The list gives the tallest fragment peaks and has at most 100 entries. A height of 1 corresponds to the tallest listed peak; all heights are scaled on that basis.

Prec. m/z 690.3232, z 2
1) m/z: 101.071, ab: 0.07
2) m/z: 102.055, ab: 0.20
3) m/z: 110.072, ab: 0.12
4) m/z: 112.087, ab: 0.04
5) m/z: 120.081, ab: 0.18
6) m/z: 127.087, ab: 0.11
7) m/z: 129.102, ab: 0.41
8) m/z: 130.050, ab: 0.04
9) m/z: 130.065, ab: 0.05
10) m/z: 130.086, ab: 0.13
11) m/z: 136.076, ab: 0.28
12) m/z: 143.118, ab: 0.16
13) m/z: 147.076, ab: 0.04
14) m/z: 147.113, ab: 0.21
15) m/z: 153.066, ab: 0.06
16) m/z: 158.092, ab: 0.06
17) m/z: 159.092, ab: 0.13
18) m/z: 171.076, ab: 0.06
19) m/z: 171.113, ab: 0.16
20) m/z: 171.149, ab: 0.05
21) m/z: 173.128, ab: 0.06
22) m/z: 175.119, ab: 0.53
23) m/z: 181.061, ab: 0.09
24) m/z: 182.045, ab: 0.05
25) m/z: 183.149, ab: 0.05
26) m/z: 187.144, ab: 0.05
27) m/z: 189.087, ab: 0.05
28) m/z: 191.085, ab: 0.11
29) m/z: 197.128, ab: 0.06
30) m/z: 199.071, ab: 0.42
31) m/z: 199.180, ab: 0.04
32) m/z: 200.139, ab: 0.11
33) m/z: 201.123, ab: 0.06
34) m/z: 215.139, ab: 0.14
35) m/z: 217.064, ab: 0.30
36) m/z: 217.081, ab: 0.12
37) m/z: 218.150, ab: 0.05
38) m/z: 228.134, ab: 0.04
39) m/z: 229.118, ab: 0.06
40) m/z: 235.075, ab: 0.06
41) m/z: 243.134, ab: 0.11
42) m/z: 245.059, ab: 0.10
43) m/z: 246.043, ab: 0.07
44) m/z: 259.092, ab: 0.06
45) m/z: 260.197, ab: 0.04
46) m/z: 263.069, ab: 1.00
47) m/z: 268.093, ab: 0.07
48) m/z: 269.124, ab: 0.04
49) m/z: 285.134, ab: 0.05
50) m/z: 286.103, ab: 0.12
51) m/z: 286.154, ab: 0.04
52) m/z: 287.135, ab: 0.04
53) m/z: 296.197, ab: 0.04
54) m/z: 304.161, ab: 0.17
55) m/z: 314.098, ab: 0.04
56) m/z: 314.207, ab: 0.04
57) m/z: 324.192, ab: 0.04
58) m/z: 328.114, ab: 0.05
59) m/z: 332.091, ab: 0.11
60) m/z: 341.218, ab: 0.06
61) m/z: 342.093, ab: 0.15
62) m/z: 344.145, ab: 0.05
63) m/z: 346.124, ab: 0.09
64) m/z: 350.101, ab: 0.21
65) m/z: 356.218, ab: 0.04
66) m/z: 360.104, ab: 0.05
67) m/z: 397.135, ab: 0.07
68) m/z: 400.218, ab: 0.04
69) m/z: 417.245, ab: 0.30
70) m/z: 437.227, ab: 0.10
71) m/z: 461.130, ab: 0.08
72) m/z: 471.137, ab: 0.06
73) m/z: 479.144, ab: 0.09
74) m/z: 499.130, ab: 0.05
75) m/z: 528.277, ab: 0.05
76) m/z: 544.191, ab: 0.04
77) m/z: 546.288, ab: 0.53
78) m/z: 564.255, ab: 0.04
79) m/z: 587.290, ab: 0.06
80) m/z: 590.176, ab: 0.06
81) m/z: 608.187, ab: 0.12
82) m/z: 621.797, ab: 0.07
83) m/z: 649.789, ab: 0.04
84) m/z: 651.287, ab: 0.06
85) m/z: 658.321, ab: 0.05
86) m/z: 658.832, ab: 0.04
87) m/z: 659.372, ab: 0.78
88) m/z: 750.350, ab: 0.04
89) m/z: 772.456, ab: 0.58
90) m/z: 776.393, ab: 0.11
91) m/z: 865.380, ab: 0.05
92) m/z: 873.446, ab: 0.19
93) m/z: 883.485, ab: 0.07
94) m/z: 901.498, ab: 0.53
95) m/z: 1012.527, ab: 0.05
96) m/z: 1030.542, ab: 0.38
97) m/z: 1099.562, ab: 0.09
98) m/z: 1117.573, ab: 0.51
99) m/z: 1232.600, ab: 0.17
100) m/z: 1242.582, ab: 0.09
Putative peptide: M[Oxidation]DSEEIIELER (0.99)
Elemental formula: C56H94N14O24S
Bonds covered: 10 of 10
Residues whose order the peaks leave open: none
Peak assignments: immonium E at 102.055, immonium R-NH3 at 112.087, y1-NH3 at 158.092, y1 at 175.119, int. SE-CO at 189.087, b2-CH4SO at 199.071, int. EI-CO at 215.139, int. SE at 217.081, a2 at 235.075, int. EI at 243.134, b2-H2O at 245.059, int. EE at 259.092, b2 at 263.069, b3-CH4SO at 286.103, y2-H2O at 286.154, y2-NH3 at 287.135, y2 at 304.161, int. SEE-H2O at 328.114, b3-H2O at 332.091, int. SEE at 346.124, b3 at 350.101, int. EII at 356.218, y3-NH3 at 400.218, y3 at 417.245, b4-H2O at 461.130, b4 at 479.144, y4-H2O at 528.277, b5-CH4SO at 544.191, y4 at 546.288, b5-H2O at 590.176, b5 at 608.187, precursor-CH4SO²⁺ at 658.321, y5 at 659.372, y6 at 772.456, y7-H2O at 883.485, y7 at 901.498, y8-H2O at 1012.527, y8 at 1030.542, y9-H2O at 1099.562, y9 at 1117.573, y10 at 1232.600

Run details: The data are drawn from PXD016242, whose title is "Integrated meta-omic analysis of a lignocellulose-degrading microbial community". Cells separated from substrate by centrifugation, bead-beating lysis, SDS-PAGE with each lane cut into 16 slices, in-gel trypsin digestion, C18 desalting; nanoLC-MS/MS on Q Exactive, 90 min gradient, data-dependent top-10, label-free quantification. The sample: organism: SEM1b microbial consortium (Ruminiclostridium thermocellum, Coprothermobacter proteolyticus, Methanothermobacter thermautotrophicus and others); material: cells from culture; medium: spruce cellulose medium; time: 23 h. The proteins were cleaved with trypsin. The instrument in this experiment was Q Exactive; ions were fragmented by HCD.